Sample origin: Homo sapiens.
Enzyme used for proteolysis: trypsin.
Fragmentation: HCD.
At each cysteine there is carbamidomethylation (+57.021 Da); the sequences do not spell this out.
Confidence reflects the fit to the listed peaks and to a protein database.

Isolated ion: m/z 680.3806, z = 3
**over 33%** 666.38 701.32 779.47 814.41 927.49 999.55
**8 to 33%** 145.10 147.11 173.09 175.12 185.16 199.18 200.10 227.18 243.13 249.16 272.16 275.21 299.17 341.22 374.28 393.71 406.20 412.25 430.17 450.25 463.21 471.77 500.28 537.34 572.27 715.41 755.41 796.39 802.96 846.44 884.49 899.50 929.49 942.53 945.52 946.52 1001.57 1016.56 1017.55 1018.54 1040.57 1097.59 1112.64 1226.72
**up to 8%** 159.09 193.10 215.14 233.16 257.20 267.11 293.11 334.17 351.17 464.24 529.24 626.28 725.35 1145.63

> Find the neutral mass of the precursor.
(m/z − 1.00728) × 3 = 2038.120 Da.

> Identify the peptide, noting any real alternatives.
#1 TAVYHEILIGYLEYVKK (confidence 99%)

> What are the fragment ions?
145.10: a2, 147.11: y1, 173.09: b2, 199.18: internal IL-CO, 215.14: internal EI-CO, 227.18: internal IL, 243.13: internal EI, 257.20: y2-H2O, 267.11: internal HE, 272.16: b3, 275.21: y2, 293.11: internal EY, 334.17: internal AVY, 351.17: b6++, 374.28: y3, 406.20: internal YLE, 430.17: internal YHE, 471.77: y7++, 500.28: y8++, 529.24: internal VYHE, 537.34: y4, 666.38: y5, 701.32: b6, 779.47: y6, 796.39: b7-H2O, 802.96: y13++, 814.41: b7, 884.49: y14++, 927.49: b8, 942.53: y7, 999.55: y8, 1040.57: b9, 1097.59: b10, 1112.64: y9